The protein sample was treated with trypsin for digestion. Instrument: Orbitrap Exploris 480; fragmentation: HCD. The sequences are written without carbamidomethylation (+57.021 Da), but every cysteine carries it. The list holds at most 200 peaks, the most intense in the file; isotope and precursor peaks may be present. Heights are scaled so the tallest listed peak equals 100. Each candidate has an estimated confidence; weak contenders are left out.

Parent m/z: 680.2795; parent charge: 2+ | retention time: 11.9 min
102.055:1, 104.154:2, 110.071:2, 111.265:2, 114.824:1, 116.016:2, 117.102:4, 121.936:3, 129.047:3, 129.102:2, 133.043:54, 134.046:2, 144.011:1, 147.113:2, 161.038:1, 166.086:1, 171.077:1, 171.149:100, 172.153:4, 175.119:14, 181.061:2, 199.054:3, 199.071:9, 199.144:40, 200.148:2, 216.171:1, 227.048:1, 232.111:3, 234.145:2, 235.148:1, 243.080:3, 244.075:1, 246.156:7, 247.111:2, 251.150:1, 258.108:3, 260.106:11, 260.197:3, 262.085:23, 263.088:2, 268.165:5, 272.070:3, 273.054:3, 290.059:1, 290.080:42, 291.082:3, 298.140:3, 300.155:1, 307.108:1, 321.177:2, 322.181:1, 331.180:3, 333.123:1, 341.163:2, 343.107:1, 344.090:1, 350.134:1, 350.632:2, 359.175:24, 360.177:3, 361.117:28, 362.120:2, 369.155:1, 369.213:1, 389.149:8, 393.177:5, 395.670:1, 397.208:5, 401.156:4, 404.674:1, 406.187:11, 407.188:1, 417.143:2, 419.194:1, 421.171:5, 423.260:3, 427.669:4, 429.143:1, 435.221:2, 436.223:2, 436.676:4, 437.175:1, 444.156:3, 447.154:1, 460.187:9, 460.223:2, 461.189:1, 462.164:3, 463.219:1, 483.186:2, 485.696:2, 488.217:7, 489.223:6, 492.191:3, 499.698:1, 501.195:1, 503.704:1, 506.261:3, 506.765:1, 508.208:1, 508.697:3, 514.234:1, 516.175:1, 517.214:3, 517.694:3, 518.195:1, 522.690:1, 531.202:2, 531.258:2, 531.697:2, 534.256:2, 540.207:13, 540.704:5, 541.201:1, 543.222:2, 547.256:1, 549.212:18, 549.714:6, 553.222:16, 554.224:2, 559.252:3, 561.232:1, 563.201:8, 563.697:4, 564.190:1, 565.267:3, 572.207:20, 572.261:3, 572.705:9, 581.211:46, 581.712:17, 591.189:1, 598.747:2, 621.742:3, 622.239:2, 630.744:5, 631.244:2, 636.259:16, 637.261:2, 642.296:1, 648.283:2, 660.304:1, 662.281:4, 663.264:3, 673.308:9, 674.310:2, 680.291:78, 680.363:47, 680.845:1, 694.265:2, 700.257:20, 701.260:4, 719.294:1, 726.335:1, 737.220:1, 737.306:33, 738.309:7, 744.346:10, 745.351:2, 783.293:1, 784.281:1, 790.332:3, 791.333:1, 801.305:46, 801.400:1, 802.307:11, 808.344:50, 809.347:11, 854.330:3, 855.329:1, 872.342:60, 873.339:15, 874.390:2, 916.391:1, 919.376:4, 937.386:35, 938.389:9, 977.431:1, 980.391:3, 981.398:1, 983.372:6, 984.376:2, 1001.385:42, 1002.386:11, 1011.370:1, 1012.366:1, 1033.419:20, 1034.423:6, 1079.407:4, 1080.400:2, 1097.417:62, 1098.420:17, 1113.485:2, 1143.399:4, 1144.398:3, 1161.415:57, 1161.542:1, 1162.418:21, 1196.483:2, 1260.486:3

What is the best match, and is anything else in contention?
1. VVCEATM(+15.99)M(+15.99)CAR | confident

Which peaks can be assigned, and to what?
102.06 E immonium; 133.04 C(cam) immonium; 134.05 C(cam) immonium iso1; 171.15 a2; 172.15 a2 iso1; 175.12 y1; 199.14 b2; 200.15 b2 iso1; 232.11 int. VC-CO; 246.16 y2; 260.11 int. VC; 262.09 int. CE-CO; 263.09 int. CE-CO iso1; 272.07 int. CE-H2O; 290.08 int. CE; 291.08 int. CE iso1; 331.18 a3; 341.16 b3-H2O; 343.11 int. CEA-H2O; 350.63 y5++; 359.18 b3; 360.18 b3 iso1; 361.12 int. CEA; 362.12 int. CEA iso1; 369.16 y6-CH4SO++; 389.15 int. VCE; 401.16 y6++; 404.67 y7-CH4SO++; 406.19 y3; 407.19 y3 iso1; 427.67 y7-H2O++; 436.68 y7++; 437.18 y7++ iso1; 460.19 int. VCEA; 460.22 a4; 461.19 int. VCEA iso1; 462.16 int. CEAT; 488.22 b4; 489.22 y4-CH4SO; 492.19 y8-H2O++; 501.20 y8++; 531.26 a5; 549.21 y9-CH4SO++; 549.71 y9-CH4SO++ iso1; 553.22 y4; 554.22 y4 iso1; 559.25 b5; 572.21 y9-H2O++; 572.71 y9-H2O++ iso1; 581.21 y9++; 581.71 y9++ iso1; 598.75 y10-CH4SO++; 621.74 y10-H2O++; 622.24 y10-H2O++ iso1; 630.74 y10++; 631.24 y10++ iso1; 636.26 y5-CH4SO; 637.26 y5-CH4SO iso1; 642.30 b6-H2O; 648.28 p-CH4SO++; 660.30 b6; 700.26 y5; 701.26 y5 iso1; 737.31 y6-CH4SO; 738.31 y6-CH4SO iso1; 783.29 y6-H2O; 784.28 y6-NH3; 801.31 y6; 802.31 y6 iso1; 808.34 y7-CH4SO; 809.35 y7-CH4SO iso1; 854.33 y7-H2O; 855.33 y7-H2O iso1; 872.34 y7; 873.34 y7 iso1; 937.39 y8-CH4SO; 938.39 y8-CH4SO iso1; 983.37 y8-H2O; 984.38 y8-H2O iso1; 1001.39 y8; 1002.39 y8 iso1; 1097.42 y9-CH4SO; 1098.42 y9-CH4SO iso1; 1143.40 y9-H2O; 1144.40 y9-H2O iso1; 1161.42 y9; 1162.42 y9 iso1; 1196.48 y10-CH4SO; 1260.49 y10

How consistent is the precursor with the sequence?
-0.5 ppm, based on a calculated m/z of 680.2798.

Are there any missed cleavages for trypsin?
No.

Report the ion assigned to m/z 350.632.
The m/z 350.632 peak is y5++, meaning the last 5 residues (MMCAR), charge 2+.